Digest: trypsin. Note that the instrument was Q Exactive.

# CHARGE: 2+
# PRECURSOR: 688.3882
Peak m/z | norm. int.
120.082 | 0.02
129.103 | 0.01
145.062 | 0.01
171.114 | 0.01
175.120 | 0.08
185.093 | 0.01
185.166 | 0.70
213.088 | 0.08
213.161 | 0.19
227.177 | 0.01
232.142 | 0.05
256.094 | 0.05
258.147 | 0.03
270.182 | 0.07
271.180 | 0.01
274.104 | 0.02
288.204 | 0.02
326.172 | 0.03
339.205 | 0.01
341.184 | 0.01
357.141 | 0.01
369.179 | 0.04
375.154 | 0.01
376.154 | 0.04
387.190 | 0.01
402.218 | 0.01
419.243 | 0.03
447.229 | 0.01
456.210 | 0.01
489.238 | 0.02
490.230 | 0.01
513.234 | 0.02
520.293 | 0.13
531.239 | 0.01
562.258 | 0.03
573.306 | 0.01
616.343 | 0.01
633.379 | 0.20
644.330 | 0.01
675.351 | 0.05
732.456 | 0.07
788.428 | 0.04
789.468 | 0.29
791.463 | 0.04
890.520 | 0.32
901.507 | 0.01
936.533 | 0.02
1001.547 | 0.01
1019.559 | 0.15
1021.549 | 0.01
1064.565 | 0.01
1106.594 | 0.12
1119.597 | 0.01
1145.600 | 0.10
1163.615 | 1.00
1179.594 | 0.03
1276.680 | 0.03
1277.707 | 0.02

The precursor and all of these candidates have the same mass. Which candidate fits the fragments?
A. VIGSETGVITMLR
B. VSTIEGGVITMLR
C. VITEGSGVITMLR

A
b and y ions that find a matching peak: 14 for A, 9 for B and 11 for C.

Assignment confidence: 0.99
Peak annotations: 145.062 [internal-GS], 171.114 [internal-IG], 175.120 [y1], 185.166 [a2], 213.161 [b2], 256.094 [internal-GSE-H2O], 258.147 [internal-IGS], 270.182 [b3], 271.180 [y2-NH3], 274.104 [internal-GSE], 288.204 [y2], 339.205 [b4-H2O], 375.154 [internal-GSET], 387.190 [internal-IGSE], 402.218 [y3-NH3], 419.243 [y3], 520.293 [y4], 573.306 [y11-H2O(2+)], 633.379 [y5], 644.330 [b7], 732.456 [y6], 789.468 [y7], 890.520 [y8], 1001.547 [y9-H2O], 1019.559 [y9], 1106.594 [y10], 1145.600 [y11-H2O], 1163.615 [y11]